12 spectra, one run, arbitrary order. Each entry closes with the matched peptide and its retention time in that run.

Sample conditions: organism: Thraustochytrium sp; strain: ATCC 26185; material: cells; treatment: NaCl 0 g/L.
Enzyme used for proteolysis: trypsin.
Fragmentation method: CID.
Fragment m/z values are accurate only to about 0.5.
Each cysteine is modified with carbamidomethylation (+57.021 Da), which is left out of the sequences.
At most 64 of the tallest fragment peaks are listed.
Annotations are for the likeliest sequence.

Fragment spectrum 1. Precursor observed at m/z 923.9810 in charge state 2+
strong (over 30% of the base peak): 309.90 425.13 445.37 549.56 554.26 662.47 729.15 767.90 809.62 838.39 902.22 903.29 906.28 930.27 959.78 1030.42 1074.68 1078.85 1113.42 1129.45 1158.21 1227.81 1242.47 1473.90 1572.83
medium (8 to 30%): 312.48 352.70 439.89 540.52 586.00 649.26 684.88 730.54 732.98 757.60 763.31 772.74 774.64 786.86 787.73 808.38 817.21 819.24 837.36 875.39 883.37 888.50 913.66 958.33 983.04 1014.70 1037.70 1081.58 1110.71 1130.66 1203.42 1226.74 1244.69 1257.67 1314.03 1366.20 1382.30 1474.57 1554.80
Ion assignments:
1030.42	y(10)
959.78	y(9)
1572.83	b(16)
1473.90	b(15)
445.37	y(4)
1129.45	y(11)
1074.68	b(11)
1242.47	y(12)
787.73	y(15)++
888.50	y(8) or b(9)
540.52	y(5)-H2O
1554.80	b(16)-H2O
Suggested sequence: SDAPFSLVAADQSIAVQK (confidence 0.99)
RT: 47.1 min

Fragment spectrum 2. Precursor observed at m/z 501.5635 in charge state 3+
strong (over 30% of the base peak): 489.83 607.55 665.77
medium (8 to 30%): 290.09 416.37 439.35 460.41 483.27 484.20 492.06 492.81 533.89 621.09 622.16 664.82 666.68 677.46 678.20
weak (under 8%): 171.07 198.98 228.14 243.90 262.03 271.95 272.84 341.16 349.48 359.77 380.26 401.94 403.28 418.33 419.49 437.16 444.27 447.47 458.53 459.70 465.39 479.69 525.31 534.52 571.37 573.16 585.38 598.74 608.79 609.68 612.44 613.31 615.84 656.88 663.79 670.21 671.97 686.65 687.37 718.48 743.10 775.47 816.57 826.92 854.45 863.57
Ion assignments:
607.55	y(11)++ or b(11)++
533.89	y(10)++
460.41	y(9)++
664.82	b(12)++
290.09	y(2) or b(2)
718.48	y(7)
359.77	y(7)++
437.16	b(3)
671.97	y(12)++
403.28	y(8)++
418.33	y(3)
Suggested sequence: CEFFNSGGSVKDR (confidence 0.99)
RT: 22.4 min

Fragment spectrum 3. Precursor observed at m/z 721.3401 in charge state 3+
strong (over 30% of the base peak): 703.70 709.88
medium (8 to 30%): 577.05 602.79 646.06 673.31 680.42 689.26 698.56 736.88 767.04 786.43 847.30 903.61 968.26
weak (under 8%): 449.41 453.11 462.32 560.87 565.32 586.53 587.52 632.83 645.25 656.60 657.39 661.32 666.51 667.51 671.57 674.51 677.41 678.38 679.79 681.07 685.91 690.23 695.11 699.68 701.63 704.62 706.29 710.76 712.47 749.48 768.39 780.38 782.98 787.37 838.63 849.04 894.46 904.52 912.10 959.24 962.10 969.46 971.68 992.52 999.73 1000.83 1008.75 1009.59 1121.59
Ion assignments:
968.26	y(18)++
847.30	y(16)++
673.31	y(7)
698.56	y(14)++
767.04	y(15)++
903.61	y(17)++
689.26	b(12)++ or y(14)-H2O++
577.05	y(12)++
786.43	y(8)
602.79	y(17)+++
646.06	y(18)+++
674.51	y(7) M+1
768.39	y(8)-H2O
787.37	y(8) M+1
Suggested sequence: QVEICHNEGATHISHGSTGK (confidence 0.99)
RT: 12.7 min

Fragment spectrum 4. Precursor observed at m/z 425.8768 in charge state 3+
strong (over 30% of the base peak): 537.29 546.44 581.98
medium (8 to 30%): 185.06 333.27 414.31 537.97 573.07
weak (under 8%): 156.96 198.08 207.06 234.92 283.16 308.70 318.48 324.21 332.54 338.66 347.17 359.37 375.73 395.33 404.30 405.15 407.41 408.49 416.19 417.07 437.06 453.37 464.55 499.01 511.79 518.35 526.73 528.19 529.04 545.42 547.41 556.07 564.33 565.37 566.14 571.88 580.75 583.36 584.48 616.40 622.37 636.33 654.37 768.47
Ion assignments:
546.44	y(9)++
537.29	y(9)-H2O++
581.98	y(10)++
573.07	y(10)-H2O++
185.06	b(2)
583.36	y(5)
453.37	y(8)++
347.17	b(6)++
584.48	y(5) M+1
Suggested sequence: LAWHNAGTYDK (confidence 0.99)
RT: 20.0 min

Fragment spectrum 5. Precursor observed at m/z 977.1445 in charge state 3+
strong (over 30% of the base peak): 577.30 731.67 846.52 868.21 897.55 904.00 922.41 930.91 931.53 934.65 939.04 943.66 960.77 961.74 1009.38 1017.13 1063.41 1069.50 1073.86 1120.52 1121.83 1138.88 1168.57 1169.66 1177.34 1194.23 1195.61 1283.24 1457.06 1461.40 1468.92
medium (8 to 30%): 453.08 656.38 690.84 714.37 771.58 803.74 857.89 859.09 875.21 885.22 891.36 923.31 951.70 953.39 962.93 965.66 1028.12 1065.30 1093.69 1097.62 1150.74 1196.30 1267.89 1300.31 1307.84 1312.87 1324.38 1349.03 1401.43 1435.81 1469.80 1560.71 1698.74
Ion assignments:
1069.50	b(10)
960.77	b(18)++
577.30	y(5)
1194.23	y(22)++
846.52	y(8)
1177.34	b(22)++
1009.38	y(9)
731.67	y(13)++
939.04	y(26)+++
930.91	y(17)++
868.21	b(16)++
1195.61	y(11)
1073.86	y(20)++
1017.13	y(19)++
1283.24	b(24)++
1468.92	b(14)
1120.52	b(21)++
897.55	b(8)
1324.38	y(12)
857.89	y(16)-H2O++
803.74	b(15)++
1469.80	b(14) M+1
656.38	b(6)
1349.03	b(25)++
1560.71	y(14)
714.37	b(20)+++
Suggested sequence: DALNELKLGDQTAVHEADYGVLPDMSK (confidence 0.99)
RT: 50.7 min

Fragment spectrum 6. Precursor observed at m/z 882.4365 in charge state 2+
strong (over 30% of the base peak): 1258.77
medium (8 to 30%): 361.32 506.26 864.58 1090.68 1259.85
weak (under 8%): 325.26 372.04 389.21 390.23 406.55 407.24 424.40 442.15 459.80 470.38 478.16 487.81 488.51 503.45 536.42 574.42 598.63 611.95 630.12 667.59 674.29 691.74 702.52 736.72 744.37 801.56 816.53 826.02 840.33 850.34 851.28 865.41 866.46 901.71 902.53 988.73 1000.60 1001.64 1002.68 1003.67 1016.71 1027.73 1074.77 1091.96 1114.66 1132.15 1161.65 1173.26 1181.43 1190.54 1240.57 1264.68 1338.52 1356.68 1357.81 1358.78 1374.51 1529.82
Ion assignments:
1258.77	y(13)
1259.85	y(13) M+1
506.26	b(5)
1090.68	y(11)
702.52	y(7)
574.42	y(6)
630.12	y(13)++
744.37	b(8)-NH3
407.24	b(4)
389.21	b(4)-H2O
902.53	y(9)
801.56	y(8)
503.45	y(5)
1003.67	y(10)
Suggested sequence: SM[+15.9949]GDVPASTTVQALSAGR (confidence 0.99)
RT: 33.2 min

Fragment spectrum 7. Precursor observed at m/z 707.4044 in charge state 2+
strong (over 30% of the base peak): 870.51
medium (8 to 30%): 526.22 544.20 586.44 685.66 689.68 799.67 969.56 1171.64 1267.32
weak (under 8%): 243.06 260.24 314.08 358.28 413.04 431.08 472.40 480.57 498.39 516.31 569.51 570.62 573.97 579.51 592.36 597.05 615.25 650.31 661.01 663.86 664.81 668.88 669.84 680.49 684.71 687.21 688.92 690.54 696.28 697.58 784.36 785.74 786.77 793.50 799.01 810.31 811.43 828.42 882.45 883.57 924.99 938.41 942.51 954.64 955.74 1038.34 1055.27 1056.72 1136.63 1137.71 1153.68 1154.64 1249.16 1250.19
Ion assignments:
870.51	y(8)
799.67	y(7)
1171.64	y(11)
586.44	y(5)
544.20	b(5)
969.56	y(9)
526.22	b(5)-H2O
685.66	y(6)
828.42	b(8)
1056.72	y(10)
811.43	b(8)-NH3
1153.68	y(11)-H2O
615.25	b(6)
516.31	a(5)
260.24	y(2)
810.31	b(8)-H2O
472.40	y(4)
358.28	b(3)
1136.63	b(11)-H2O
942.51	b(9)
Suggested sequence: IEDSVANVNLVLK (confidence 0.99)
RT: 40.9 min

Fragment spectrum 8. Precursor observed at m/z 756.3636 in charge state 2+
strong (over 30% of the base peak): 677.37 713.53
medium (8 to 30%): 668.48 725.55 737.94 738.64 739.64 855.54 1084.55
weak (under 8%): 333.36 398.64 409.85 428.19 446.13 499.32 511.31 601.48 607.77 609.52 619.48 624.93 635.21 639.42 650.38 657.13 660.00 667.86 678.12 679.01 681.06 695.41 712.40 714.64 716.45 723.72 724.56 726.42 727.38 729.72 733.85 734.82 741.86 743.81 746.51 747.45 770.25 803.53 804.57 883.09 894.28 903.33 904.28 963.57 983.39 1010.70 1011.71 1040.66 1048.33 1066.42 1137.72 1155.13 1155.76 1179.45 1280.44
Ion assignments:
677.37	y(12)++
668.48	y(12)-H2O++
1084.55	y(9)
855.54	y(7)
983.39	y(8)
657.13	b(7)
446.13	y(4)
903.33	b(9)
1280.44	b(12)
1179.45	b(11)
511.31	b(6)-H2O
1048.33	b(10)-H2O
770.25	b(8)-H2O
Suggested sequence: SAPTATQMDYLTGR (confidence 0.99)
RT: 33.9 min

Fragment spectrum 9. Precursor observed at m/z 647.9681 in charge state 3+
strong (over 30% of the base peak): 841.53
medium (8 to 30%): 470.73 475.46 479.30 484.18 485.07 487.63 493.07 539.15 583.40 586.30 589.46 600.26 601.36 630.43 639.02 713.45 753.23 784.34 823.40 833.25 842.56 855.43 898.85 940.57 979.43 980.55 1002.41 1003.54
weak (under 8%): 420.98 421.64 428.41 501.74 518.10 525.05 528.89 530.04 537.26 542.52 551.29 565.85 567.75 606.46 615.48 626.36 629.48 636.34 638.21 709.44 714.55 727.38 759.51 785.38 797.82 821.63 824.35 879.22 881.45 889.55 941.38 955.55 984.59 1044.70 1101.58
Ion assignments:
841.53	y(8)
1002.41	b(9)
898.85	b(17)++
842.56	y(8) M+1
600.26	y(5)
784.34	y(7)
713.45	y(6)
833.25	b(16)++
855.43	b(8)
586.30	y(16)+++
470.73	y(9)++
940.57	y(9)
753.23	y(14)++
1003.54	b(9) M+1
615.48	b(12)++
785.38	y(7) M+1
714.55	y(6) M+1
501.74	b(9)++
821.63	y(15)++
941.38	y(9) M+1
1101.58	b(10)
551.29	b(10)++
727.38	b(7)
Suggested sequence: GENHSSDQFVGAINHAMK (confidence 0.99)
RT: 28.1 min

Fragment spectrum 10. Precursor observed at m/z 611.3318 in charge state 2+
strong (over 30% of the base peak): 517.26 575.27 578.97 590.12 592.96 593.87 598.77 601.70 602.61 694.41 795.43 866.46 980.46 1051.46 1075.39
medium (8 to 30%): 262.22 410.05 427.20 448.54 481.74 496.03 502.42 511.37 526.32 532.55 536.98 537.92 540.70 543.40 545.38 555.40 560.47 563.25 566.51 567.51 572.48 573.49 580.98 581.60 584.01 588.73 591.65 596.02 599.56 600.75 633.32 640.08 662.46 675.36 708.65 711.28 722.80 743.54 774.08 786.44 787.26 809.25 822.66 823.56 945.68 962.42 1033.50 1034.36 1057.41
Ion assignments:
795.43	y(7)
1051.46	y(10)
866.46	y(8)
980.46	y(9)
1075.39	b(11)
694.41	y(6)
526.32	y(10)++
1033.50	y(10)-H2O
962.42	b(10)
427.20	b(5)
1057.41	b(11)-H2O
1034.36	y(10)-H2O M+1
Suggested sequence: AVANATDATFIK (confidence 0.99)
RT: 26.9 min

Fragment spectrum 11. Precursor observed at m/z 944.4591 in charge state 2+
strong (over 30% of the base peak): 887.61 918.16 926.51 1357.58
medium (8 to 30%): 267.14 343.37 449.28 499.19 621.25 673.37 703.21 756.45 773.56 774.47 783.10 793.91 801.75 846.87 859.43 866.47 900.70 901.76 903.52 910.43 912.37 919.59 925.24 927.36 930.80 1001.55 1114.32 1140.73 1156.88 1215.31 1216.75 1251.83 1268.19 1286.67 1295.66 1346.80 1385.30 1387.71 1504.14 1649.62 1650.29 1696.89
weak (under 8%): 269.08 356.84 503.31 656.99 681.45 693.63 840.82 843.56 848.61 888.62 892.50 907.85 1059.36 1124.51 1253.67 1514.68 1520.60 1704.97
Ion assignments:
1357.58	y(12)
887.61	b(7)
1001.55	y(9)
774.47	b(6)
1649.62	y(14)
673.37	y(6)
859.43	a(7)
756.45	b(6)-H2O
1696.89	b(15)-NH3
1286.67	b(11)
1520.60	y(13)
693.63	b(12)++
1514.68	b(13)
888.62	b(7) M+1
Suggested sequence: THEYGWLAEQAVEQAR (confidence 0.99)
RT: 40.1 min

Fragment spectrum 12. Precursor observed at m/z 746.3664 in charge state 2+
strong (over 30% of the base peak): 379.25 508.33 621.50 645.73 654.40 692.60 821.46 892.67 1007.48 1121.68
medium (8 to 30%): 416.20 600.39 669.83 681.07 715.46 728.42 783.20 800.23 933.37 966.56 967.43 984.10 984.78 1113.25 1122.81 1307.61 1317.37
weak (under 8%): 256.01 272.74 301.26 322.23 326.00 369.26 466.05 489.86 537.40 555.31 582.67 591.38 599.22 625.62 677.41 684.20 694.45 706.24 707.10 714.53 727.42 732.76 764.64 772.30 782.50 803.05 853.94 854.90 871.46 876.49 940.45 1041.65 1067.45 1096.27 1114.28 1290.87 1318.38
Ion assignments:
654.40	y(11)++
508.33	y(4)
692.60	y(6)
892.67	y(8)
379.25	y(3)
1007.48	y(9)
1121.68	y(10)
821.46	y(7)
621.50	y(5)
600.39	b(5)
967.43	b(9)-NH3
783.20	b(7)-NH3
966.56	b(9)-H2O
1307.61	y(11)
800.23	b(7)
1122.81	y(10) M+1
681.07	y(12)-H2O++
782.50	b(7)-H2O
871.46	b(8)
322.23	y(2)
Suggested sequence: IAWNDAEAIEGFR (confidence 0.99)
RT: 48.6 min